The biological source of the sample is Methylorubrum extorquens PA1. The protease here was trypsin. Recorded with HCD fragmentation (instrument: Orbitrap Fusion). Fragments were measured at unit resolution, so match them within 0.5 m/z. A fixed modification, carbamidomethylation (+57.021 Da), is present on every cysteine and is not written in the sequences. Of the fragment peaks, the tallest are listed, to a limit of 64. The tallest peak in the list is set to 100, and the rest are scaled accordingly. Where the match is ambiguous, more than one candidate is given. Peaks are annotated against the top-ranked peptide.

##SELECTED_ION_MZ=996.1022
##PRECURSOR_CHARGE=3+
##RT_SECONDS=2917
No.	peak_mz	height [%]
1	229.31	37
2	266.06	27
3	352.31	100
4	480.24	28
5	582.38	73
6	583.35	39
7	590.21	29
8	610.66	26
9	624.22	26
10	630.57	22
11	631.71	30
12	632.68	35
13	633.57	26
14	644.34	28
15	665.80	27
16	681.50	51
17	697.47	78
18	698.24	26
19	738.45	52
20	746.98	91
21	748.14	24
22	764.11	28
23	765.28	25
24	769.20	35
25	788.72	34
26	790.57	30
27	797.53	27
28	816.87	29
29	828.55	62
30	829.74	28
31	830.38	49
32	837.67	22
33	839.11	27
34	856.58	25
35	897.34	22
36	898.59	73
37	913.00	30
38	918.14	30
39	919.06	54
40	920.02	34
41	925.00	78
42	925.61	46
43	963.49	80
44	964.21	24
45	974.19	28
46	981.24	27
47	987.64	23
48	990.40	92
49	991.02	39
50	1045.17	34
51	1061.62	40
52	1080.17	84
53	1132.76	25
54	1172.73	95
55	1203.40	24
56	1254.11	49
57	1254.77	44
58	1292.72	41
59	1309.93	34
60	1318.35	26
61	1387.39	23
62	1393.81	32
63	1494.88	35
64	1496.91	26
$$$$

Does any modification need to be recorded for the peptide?
No, none to report.

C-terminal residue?
Lysine (K)

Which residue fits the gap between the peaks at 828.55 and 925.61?
For a gap of 97.06, the match is proline (P), with residue mass 97.05.

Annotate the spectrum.
352.31  b3
582.38  y5
681.50  y6
738.45  y7
746.98  b13^2+
797.53  y14^2+ or b14^2+
828.55  b7
829.74  b7 13C
839.11  b15-18^2+
898.59  y8
925.00  y24^3+
925.61  b8
963.49  b17^2+
974.19  y17^2+
990.40  parent-18^3+
1045.17  b18^2+
1061.62  y9
1080.17  y19^2+
1132.76  y10
1172.73  y21^2+
1203.40  b21^2+
1254.11  y22^2+
1292.72  y11
1318.35  y23^2+
1393.81  b12 or y12
1494.88  y13

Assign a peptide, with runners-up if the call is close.
TIHQYGQPDHSEVTTCAYCGVGCAFK, 99%

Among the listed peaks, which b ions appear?
b3, b7, b8, b13, b17, b18 and b21.

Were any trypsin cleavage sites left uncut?
No site was missed.

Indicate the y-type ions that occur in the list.
y5, y6, y7, y8, y9, y10, y11, y13, y17, y19, y21, y22, y23 and y24.